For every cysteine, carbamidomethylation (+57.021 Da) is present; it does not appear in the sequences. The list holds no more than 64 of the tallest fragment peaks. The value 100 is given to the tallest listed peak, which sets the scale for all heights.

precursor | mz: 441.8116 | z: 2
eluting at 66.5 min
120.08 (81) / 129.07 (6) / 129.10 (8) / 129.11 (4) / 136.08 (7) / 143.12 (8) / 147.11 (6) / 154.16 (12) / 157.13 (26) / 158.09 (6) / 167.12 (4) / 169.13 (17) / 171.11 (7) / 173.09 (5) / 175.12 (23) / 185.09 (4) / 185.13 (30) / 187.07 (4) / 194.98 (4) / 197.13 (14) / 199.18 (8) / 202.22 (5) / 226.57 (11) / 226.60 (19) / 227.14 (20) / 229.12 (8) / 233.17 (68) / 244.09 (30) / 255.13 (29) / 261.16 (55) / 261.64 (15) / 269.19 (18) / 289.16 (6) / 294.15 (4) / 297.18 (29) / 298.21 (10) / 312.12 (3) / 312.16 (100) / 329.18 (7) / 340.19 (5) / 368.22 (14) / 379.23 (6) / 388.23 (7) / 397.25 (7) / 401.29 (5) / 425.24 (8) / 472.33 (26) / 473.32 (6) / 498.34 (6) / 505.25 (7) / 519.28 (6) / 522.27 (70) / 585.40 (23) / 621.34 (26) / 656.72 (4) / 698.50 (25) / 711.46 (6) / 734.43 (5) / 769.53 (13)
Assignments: 175.12 y(1) | 401.29 y(3) | 472.33 y(4) | 698.50 y(6) | 769.53 y(7) | 185.13 b(2) | 298.21 b(3) | 158.09 y(1)-17 | 167.12 b(2)-18 | 157.13 a(2) | 129.11 immonium R
ID: LALLALLR 99%
Elemental formula: C42H79N11O9
Precursor error: +2.7 ppm
Explained intensity: 17%
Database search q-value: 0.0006
Stretches of unproven order: none

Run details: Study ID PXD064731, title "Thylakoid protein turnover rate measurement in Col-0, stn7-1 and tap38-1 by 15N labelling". This one is from Arabidopsis thaliana. Sample conditions: strain: Col-0; genotype: wild type; treatment: 15N metabolic labelling. The peptides come from proteins digested with trypsin. These are HCD spectra acquired on Orbitrap Exploris 240.